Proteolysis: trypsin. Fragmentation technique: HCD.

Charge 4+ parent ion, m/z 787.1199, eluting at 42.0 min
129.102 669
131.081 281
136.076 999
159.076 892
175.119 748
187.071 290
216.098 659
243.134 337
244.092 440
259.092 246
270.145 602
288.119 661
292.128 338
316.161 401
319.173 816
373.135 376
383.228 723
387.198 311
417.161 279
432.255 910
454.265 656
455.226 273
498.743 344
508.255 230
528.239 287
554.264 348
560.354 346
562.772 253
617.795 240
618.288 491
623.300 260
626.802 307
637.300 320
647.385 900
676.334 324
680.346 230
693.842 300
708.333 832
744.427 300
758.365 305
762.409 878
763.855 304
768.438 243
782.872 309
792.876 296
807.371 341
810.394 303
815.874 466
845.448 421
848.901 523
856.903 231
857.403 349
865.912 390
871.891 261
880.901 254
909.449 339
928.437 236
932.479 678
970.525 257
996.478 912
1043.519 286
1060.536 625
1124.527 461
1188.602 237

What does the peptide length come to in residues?
The peptide is 27 residues long.

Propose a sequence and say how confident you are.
{"TGEEDKKINEELESQYQQSM[+15.9949]DSKLSGR": "almost certain, 99%"}

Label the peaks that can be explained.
{"175.119": "y(1) +R", "319.173": "y(3) +SG", "432.255": "y(4) +L", "560.354": "y(5) +K", "647.385": "y(6) +S", "762.409": "y(7) +D", "909.449": "y(8) +M[+15.9949]", "455.226": "y(8)^2", "996.478": "y(9) +S", "498.743": "y(9)^2", "1124.527": "y(10) +Q", "562.772": "y(10)^2", "626.802": "y(11)^2 +Q", "708.333": "y(12)^2 +Y", "815.874": "y(14)^2 +SQ", "159.076": "b(2) +TG", "288.119": "b(3) +E", "417.161": "b(4) +E", "508.255": "b(9)^2", "637.300": "b(11)^2 +EE", "693.842": "b(12)^2 +L", "758.365": "b(13)^2 +E", "865.912": "b(15)^2 +SQ", "845.448": "y(8)-CH4SO", "932.479": "y(9)-CH4SO", "1060.536": "y(10)-CH4SO", "554.264": "y(10)-NH3^2", "1188.602": "y(11)-CH4SO", "617.795": "y(11)-H2O^2", "618.288": "y(11)-NH3^2", "676.334": "y(12)-CH4SO^2", "763.855": "y(13)-NH3^2", "807.371": "y(14)-NH3^2", "871.891": "y(15)-NH3^2", "928.437": "y(16)-NH3^2", "792.876": "b(14)-H2O^2", "856.903": "b(15)-H2O^2", "857.403": "b(15)-NH3^2", "131.081": "a(2)", "782.872": "precursor-NH3^4", "187.071": "int GE", "216.098": "int SQ", "243.134": "int EL", "244.092": "int NE", "259.092": "int EE", "292.128": "int QY", "373.135": "int NEE", "136.076": "imm(Y)"}

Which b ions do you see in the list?
b2, b3, b4, b9, b11, b12, b13 and b15.

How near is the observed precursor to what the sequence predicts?
The calculated value is m/z 787.1202, and the resulting error is -0.4 ppm.

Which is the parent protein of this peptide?
Small acidic protein (SMAP, O00193), residues 69 to 95.

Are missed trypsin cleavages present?
n = 3; after K6, K7 and K23.